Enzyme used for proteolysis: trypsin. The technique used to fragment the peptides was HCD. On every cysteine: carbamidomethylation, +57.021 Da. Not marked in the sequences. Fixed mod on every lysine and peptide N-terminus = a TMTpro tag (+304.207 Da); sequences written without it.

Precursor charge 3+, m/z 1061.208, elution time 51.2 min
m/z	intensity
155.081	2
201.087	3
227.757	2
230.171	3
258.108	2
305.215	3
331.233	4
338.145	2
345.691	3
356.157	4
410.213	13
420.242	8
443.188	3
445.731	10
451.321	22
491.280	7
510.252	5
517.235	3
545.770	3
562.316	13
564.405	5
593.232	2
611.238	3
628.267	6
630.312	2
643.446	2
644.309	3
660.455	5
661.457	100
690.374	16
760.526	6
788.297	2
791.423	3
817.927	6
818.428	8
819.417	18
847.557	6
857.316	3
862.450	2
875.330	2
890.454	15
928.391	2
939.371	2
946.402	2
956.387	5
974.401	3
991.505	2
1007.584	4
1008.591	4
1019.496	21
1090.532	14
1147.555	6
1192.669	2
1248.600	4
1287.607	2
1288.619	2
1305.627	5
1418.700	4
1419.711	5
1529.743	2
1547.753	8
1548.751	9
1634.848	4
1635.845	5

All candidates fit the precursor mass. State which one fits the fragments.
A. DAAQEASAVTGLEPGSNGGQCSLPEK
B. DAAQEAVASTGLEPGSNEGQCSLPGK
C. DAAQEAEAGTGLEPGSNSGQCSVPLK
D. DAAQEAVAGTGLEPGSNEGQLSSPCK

DAAQEAEAGTGLEPGSNSGQCSVPLK, choice C.

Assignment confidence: 99%
Explained peaks:
| m/z | ion |
|---|---|
| 155.081 | PG internal |
| 201.087 | EA internal |
| 258.108 | QE internal |
| 305.215 | cleaved tag |
| 331.233 | y3^2+ |
| 356.157 | PGSN internal |
| 420.242 | b1 |
| 443.188 | PGSNS internal |
| 451.321 | y1 |
| 491.280 | b2 |
| 562.316 | b3 |
| 564.405 | y2 |
| 643.446 | y3-H2O |
| 661.457 | y3 |
| 690.374 | b4 |
| 760.526 | y4 |
| 791.423 | a5 |
| 817.927 | y13^2+ |
| 818.428 | y13^2+ iso1 |
| 819.417 | b5 |
| 847.557 | y5 |
| 890.454 | b6 |
| 991.505 | a7 |
| 1007.584 | y6 |
| 1008.591 | y6 iso1 |
| 1019.496 | b7 |
| 1090.532 | b8 |
| 1147.555 | b9 |
| 1192.669 | y8 |
| 1248.600 | b10 |
| 1287.607 | b11-H2O |
| 1288.619 | b11-H2O iso1 |
| 1305.627 | b11 |
| 1418.700 | b12 |
| 1419.711 | b12 iso1 |
| 1529.743 | b13-H2O |
| 1547.753 | b13 |
| 1548.751 | b13 iso1 |
| 1634.848 | y13 |
| 1635.845 | y13 iso1 |